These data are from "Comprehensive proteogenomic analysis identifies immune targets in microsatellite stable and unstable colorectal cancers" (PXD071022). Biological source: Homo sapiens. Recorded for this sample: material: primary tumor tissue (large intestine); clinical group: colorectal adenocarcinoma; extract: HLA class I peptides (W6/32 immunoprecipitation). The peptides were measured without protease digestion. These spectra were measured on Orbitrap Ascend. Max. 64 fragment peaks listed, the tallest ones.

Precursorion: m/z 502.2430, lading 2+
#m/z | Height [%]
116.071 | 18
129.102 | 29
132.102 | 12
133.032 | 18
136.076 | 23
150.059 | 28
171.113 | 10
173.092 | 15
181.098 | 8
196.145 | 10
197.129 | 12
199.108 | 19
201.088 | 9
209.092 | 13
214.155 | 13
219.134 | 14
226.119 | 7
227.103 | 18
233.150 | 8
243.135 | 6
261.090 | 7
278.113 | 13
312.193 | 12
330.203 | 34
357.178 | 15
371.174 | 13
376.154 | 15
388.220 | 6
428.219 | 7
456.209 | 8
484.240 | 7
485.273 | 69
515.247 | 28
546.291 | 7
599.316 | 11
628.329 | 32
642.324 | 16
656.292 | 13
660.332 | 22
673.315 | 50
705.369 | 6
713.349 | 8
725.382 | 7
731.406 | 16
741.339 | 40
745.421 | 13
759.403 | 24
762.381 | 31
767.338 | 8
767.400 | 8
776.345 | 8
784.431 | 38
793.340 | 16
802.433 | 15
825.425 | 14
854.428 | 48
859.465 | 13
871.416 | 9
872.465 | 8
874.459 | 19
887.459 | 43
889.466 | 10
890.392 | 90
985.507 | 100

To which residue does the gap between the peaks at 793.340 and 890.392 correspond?
The difference is 97.052, which corresponds to proline (P), residue mass 97.053.

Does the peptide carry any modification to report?
None.

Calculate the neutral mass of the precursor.
Neutral mass: 1002.471 Da; formula: (m/z − 1.00728) × 2.

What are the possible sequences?
1. IPKSSDPEM (secure)

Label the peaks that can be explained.
y1 (150.059); y3 (376.154); y7 (793.340); y8 (890.392); b6 (628.329); b7 (725.382); b8 (854.428); y2-H2O (261.090)